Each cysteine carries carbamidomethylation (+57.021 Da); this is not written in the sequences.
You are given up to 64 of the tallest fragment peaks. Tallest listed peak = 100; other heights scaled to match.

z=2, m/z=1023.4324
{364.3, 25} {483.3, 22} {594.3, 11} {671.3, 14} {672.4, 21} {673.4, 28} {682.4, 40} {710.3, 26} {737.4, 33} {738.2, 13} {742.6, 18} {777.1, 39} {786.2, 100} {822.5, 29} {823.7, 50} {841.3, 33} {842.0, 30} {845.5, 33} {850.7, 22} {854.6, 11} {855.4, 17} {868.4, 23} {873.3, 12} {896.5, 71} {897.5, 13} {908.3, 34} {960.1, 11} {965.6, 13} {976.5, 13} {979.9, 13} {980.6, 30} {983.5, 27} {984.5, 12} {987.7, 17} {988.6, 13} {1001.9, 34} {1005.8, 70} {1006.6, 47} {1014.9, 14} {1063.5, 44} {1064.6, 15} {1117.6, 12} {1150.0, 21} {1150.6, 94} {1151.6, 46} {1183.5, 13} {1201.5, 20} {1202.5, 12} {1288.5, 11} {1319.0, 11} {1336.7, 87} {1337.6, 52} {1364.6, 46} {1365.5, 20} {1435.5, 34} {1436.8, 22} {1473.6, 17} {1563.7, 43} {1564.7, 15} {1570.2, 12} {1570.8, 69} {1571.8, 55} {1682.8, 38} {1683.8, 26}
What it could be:
1. ACDEPHWSSMYAQLCGK[Label:13C(6)]	99%
PTMs: a heavy SILAC label on K17; Precursor error: -1.7 ppm; Explained intensity: 64%; Bonds covered: 12 of 16; Measured neutral mass: 2044.850 Da; Order not shown by the fragments: A1-C2, L14-K17
Explained peaks: y13²⁺ = 786.2 | y10 = 1150.6 | y11 = 1336.7 | b7 = 896.5 | y13 = 1570.8 | y13+i = 1571.8 | y11+i = 1337.6 | b11 = 1364.6 | y10+i = 1151.6 | y9 = 1063.5 | b13 = 1563.7 | y6 = 682.4 | y14-NH3 = 1682.8 | b12 = 1435.5 | y15²⁺ = 908.3 | y12²⁺ = 737.4 | y7 = 845.5 | b8 = 983.5 | y14-NH3+i = 1683.8 | b6 = 710.3 | a7 = 868.4 | y14²⁺ = 850.7 | y4 = 483.3 | b10 = 1201.5 | b11+i = 1365.5 | y12 = 1473.6 | b13+i = 1564.7 | y9+i = 1064.6 | y8 = 976.5 | b7+i = 897.5 | b10-H2O = 1183.5 | b8+i = 984.5 | b10+i = 1202.5 | y5-NH3 = 594.3

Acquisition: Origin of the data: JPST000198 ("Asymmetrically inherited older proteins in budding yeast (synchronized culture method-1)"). The origin of the sample is Saccharomyces cerevisiae. The protease used was trypsin. Measurements were performed with LTQ Orbitrap as the instrument. Fragment m/z values are accurate only to about 0.5.